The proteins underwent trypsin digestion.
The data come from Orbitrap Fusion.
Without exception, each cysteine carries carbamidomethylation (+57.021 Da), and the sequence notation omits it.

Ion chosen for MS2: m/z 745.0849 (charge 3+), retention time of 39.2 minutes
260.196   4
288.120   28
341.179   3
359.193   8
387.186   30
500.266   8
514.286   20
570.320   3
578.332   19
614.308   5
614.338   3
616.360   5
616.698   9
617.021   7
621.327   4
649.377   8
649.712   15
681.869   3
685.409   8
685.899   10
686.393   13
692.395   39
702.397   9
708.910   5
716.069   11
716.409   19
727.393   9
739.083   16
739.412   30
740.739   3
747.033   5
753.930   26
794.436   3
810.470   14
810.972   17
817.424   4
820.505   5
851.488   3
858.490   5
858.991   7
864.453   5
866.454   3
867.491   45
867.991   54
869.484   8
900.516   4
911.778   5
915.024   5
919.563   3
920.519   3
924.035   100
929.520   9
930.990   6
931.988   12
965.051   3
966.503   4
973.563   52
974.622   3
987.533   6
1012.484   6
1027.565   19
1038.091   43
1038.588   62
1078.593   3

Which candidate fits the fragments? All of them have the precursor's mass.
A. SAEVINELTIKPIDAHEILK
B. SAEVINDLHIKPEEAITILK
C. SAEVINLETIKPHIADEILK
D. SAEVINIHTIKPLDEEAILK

The answer is SAEVINIHTIKPLDEEAILK, option D. Matched b and y ions by option: 13 for A, 12 for B, 15 for C and 23 for D.

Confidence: 0.99
Fragment annotation: 924.035 (y16++) | 1038.588 (y18++ 13C) | 867.991 (y15++ 13C) | 973.563 (y17++) | 867.491 (y15++) | 1038.091 (y18++) | 692.395 (y18+++) | 739.412 (precursor-NH3+++) | 387.186 (b4) | 288.120 (b3) | 753.930 (y13++) | 514.286 (y9++) | 1027.565 (y9) | 716.409 (y19+++ 13C) | 578.332 (y10++) | 810.972 (y14++ 13C) | 739.083 (precursor-H2O+++) | 649.712 (y17+++ 13C) | 810.470 (y14++) | 716.069 (y19+++) | 727.393 (b7) | 702.397 (y6) | 500.266 (b5) | 649.377 (y17+++) | 685.409 (y12++) | 359.193 (a4) | 858.991 (y15-NH3++) | 930.990 (b17++) | 987.533 (b18++) | 708.910 (b13++) | 915.024 (y16-H2O++) | 858.490 (y15-H2O++) | 864.453 (b8) | 614.308 (b6) | 260.196 (y2) | 817.424 (y7) | 1078.593 (b10) | 965.051 (y17-NH3++)